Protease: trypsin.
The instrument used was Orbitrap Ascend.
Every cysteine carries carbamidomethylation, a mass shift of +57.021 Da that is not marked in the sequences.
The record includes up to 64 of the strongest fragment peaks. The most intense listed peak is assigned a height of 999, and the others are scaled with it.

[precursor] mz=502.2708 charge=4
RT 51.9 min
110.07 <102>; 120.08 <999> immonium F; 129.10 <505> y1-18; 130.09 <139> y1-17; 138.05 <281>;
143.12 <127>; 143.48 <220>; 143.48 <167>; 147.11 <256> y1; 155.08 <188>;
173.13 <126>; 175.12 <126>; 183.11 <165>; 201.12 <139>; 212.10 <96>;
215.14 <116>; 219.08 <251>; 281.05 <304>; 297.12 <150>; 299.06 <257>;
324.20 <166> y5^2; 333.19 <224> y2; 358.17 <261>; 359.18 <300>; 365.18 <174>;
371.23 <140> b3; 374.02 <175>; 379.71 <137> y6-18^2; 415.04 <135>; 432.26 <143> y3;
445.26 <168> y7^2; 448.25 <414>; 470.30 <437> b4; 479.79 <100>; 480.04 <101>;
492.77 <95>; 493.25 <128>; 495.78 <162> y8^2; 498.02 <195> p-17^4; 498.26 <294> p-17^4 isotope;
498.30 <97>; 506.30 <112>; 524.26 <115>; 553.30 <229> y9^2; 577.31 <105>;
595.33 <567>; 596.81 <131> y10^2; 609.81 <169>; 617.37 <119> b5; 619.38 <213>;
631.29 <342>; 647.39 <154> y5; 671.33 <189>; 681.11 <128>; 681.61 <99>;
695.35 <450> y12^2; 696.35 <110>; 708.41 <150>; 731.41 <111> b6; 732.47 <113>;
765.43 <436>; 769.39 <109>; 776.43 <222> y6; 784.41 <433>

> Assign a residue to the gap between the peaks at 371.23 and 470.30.
For a gap of 99.07, the match is valine (V), with residue mass 99.07.

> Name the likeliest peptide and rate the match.
KLEVFNT[Dehydrated]SDTLESKVWK (prob. 0.85); or KLEVFNTS[Dehydrated]DTLESKVWK (prob. 0.05)
Too few site-determining ions to place the modification firmly.

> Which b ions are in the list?
b3, b4, b5 and b6.